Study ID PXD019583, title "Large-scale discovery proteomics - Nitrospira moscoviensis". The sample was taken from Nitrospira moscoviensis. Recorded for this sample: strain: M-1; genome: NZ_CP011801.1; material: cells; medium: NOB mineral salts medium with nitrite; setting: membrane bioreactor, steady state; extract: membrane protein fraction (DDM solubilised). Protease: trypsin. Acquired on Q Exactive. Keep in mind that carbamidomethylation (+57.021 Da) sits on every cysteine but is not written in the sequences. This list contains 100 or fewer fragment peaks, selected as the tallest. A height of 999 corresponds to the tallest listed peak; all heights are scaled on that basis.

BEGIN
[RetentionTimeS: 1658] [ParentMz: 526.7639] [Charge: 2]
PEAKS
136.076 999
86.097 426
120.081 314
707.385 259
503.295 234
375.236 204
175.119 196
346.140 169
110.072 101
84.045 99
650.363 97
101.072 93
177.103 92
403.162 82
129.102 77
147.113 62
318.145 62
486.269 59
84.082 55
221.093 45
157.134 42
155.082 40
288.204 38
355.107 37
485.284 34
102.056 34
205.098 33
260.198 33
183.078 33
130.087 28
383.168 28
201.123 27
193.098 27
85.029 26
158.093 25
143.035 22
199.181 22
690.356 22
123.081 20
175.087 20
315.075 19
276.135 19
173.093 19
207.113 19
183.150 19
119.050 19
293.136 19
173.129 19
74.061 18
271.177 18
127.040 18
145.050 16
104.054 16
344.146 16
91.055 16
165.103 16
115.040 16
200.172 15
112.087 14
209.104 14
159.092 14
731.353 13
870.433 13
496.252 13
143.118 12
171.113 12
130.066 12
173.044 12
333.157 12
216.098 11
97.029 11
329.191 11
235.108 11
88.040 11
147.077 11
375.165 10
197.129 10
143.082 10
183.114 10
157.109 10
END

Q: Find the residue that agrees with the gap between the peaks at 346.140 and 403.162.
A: Observed 57.022, residue mass 57.021, matched to glycine (G).

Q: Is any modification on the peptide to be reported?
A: Yes, specifically cyclisation to pyroglutamate on the N-terminus.

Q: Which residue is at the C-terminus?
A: Arginine [R].

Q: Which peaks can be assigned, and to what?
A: {"y1": 175.119, "y2": 288.204, "y3": 375.236, "y4": 503.295, "y5": 650.363, "y6": 707.385, "b2": 183.078, "b3": 346.140, "b4": 403.162, "y1-H2O": 157.109, "y1-NH3": 158.093, "y2-NH3": 271.177, "y4-H2O": 485.284, "y4-NH3": 486.269, "y6-NH3": 690.356, "a1": 84.045, "a2": 155.082, "a3": 318.145, "a4": 375.165, "int. SL-CO": 173.129, "int. GF-CO": 177.103, "int. SL-H2O": 183.114, "int. YG-CO": 193.098, "int. SL": 201.123, "int. GF": 205.098, "int. AY-CO": 207.113, "int. QS": 216.098, "int. YG": 221.093, "int. AY": 235.108, "int. FQ": 276.135, "int. GFQ": 333.157, "imm. L/I": 86.097, "imm. Q": 101.072, "imm. R-NH3": 112.087, "imm. F": 120.081, "imm. Y": 136.076}

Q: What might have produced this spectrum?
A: [-17.0265]-QAYGFQSLR - 99%